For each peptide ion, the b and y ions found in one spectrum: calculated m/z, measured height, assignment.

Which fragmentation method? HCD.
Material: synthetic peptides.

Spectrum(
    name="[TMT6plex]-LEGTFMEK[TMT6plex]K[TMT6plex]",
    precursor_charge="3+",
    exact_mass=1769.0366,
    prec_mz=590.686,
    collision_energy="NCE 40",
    mass_to_charge=[343.254,367.270,376.276,431.792,472.297,497.312,529.318,570.846,621.370,630.366,649.881,697.891,714.402,733.534,777.434,862.576,908.475,993.617,1037.517,1140.685,1298.754],
    y=[77,44,100,12,70,16,19,21,16,40,53,14,58,16,37,14,16,9,19,12,5],
    assignment=["b1","y2++","y1","y3++","b2","y4++","b3","y5++","y6++","b4","y7++","b8++","y8++","y2","b5","y3","b6","y4","b7","y5","y7"]
)

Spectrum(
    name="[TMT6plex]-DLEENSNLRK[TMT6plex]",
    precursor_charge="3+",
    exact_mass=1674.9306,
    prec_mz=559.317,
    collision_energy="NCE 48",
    mass_to_charge=[266.692,323.234,345.197,376.276,380.256,423.772,458.281,480.793,532.377,545.314,587.324,609.836,666.378,716.366,830.409,917.441,960.579,1031.484],
    y=[3,6,100,75,2,3,42,5,1,3,43,1,4,24,7,3,1,3],
    assignment=["y2++","y3++","b1","y1","y4++","y5++","b2","y6++","y2","y7++","b3","y8++","y9++","b4","b5","b6","y6","b7"]
)

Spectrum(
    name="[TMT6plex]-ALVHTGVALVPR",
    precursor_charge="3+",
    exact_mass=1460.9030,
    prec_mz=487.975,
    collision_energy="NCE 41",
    mass_to_charge=[175.119,272.172,301.207,325.713,371.240,376.237,404.748,414.291,454.282,484.324,489.800,513.360,555.361,650.419,654.430,711.451,812.499,949.558],
    y=[13,25,34,17,8,8,13,98,4,13,3,100,30,3,8,27,17,1],
    assignment=["y1","y2","b1","b4++","y3","b5++","b6++","b2","b7++","y4","b8++","b3","y5","b4","y6","y7","y8","y9"]
)

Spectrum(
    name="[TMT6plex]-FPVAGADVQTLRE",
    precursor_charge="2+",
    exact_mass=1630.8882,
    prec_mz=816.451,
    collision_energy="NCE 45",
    mass_to_charge=[148.060,304.162,377.239,417.246,466.246,474.291,518.293,573.360,628.336,644.397,646.352,701.418,745.420,772.456,860.447,887.482,931.484,986.551,988.506,1059.543,1158.611,1255.664],
    y=[2,13,100,13,5,18,7,25,3,14,6,17,59,4,5,30,4,3,6,9,3,12],
    assignment=["y1","y2","b1","y3","y8++","b2","y4","b3","y12++","b4","y5","b5","y6","b6","y7","b7","y8","b8","y9","y10","y11","y12"]
)

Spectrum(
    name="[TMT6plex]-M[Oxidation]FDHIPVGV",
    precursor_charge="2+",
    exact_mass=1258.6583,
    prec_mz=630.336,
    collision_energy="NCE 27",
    mass_to_charge=[274.176,371.229,388.684,445.226,484.313,493.752,543.286,571.797,639.301,776.360,889.444],
    y=[3,100,16,21,3,8,17,5,3,14,36],
    assignment=["y3","y4","b4++","b5++","y5","b6++","b7++","b8++","b3","b4","b5"]
)

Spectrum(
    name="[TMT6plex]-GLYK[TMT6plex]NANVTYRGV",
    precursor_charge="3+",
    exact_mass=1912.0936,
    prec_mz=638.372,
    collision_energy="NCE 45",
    mass_to_charge=[118.086,175.108,287.192,331.209,400.276,460.802,494.272,517.824,553.342,563.339,595.320,610.364,659.898,675.888,694.388,710.422,757.420,791.953,808.431,813.962,879.468,993.511,1219.720],
    y=[6,8,58,14,58,33,17,50,41,29,22,100,14,2,11,7,2,3,11,2,22,14,2],
    assignment=["y1","y2","b1","y3","b2","b4++","y4","b5++","b6++","b3","y5","b7++","b8++","y10++","y6","b9++","y11++","b10++","y7","y12++","y8","y9","b7"]
)

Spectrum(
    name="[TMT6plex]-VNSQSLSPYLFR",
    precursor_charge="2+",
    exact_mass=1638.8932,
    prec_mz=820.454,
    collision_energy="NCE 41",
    mass_to_charge=[175.119,322.187,329.239,435.271,443.282,530.314,658.372,695.388,745.404,782.420,858.488,895.504,945.520,982.536,1110.594,1197.626,1205.636,1311.669],
    y=[100,22,67,13,34,24,50,38,71,25,36,16,51,19,11,19,11,30],
    assignment=["y1","y2","b1","y3","b2","b3","b4","y5","b5","y6","b6","y7","b7","y8","y9","y10","b9","y11"]
)

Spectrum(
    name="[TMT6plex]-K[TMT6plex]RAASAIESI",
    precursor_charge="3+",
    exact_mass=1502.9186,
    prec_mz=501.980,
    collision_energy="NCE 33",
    mass_to_charge=[132.102,219.134,486.821,522.340,578.882,643.403,686.919],
    y=[21,40,2,34,40,100,26],
    assignment=["y1","y2","b5++","b6++","b7++","b8++","b9++"]
)

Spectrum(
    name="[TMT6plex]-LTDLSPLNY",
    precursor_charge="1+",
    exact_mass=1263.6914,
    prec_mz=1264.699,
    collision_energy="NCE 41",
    mass_to_charge=[296.124,343.254,444.302,559.329,672.413,759.445],
    y=[2,17,9,100,10,6],
    assignment=["y2","b1","b2","b3","b4","b5"]
)